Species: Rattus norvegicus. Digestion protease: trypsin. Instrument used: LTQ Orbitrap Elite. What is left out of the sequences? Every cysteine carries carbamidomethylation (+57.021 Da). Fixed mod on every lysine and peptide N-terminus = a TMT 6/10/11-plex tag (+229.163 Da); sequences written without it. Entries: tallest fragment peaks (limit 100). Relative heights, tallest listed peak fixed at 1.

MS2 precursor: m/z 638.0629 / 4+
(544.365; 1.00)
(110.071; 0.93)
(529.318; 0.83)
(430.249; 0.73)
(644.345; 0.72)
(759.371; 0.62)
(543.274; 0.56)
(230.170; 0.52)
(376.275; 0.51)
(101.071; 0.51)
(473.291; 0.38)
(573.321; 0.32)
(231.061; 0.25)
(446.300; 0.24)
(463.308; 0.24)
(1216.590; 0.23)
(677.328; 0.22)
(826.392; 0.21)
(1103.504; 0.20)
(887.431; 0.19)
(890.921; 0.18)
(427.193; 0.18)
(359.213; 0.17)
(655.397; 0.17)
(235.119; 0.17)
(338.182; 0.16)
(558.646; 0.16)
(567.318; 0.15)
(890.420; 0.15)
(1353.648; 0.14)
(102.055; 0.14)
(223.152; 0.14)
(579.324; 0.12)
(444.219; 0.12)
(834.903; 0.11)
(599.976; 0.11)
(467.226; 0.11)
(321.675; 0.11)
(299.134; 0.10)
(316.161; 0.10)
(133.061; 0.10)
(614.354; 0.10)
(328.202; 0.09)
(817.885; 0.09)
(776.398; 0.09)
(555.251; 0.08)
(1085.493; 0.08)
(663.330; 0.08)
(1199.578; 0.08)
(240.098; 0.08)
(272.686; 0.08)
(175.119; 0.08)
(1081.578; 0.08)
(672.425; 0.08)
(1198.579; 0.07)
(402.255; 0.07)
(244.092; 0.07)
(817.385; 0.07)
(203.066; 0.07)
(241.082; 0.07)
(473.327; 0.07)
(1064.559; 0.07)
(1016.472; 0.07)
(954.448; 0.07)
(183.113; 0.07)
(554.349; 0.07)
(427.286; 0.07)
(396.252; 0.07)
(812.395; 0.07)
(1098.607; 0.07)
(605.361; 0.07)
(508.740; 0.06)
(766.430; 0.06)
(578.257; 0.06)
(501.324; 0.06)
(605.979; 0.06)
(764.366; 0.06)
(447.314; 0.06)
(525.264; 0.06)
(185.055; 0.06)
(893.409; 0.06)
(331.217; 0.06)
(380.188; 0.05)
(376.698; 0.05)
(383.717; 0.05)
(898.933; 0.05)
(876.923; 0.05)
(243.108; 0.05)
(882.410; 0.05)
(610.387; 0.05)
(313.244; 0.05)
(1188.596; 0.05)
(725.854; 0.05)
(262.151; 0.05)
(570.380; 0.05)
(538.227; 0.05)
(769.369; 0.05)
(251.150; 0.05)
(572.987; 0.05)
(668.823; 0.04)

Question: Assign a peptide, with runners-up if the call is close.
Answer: EAVDDQESLHPSNQQVS(+79.97)K (secure)

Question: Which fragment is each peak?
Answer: {"immonium Q": 101.071, "immonium E": 102.055, "immonium H": 110.071, "int. DD-CO": 203.066, "y2-H3PO4(2+)": 223.152, "cleaved tag": 230.170, "int. DD": 231.061, "int. HP": 235.119, "int. NQ": 243.108, "int. DQ": 244.092, "int. LH": 251.150, "y3-H3PO4(2+)": 272.686, "int. PSN": 299.134, "y3(2+)": 321.675, "a1": 331.217, "int. SLH": 338.182, "b1": 359.213, "y1": 376.275, "y4-H2O(2+)": 376.698, "a2": 402.255, "int. PSNQ": 427.193, "b2": 430.249, "int. ESLH": 467.226, "a3": 501.324, "y2-H2O": 525.264, "b3": 529.318, "y2": 543.274, "y3-H3PO4": 544.365, "int. PSNQQ": 555.251, "b4": 644.345, "y4-H3PO4": 672.425, "b10(2+)": 677.328, "b11(2+)": 725.854, "b5": 759.371, "b12(2+)": 769.369, "b13-H2O(2+)": 817.385, "b13-NH3(2+)": 817.885, "b13(2+)": 826.392, "b6": 887.431, "b14(2+)": 890.420, "b14(2+) iso1": 890.921, "b15(2+)": 954.448, "b7": 1016.472, "b8-H2O": 1085.493, "y8-H3PO4": 1098.607, "b8": 1103.504, "a9": 1188.596, "b9-H2O": 1198.579, "b9-H2O iso1": 1199.578, "b9": 1216.590, "b10": 1353.648}

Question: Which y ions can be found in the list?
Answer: y1, y2 and y3.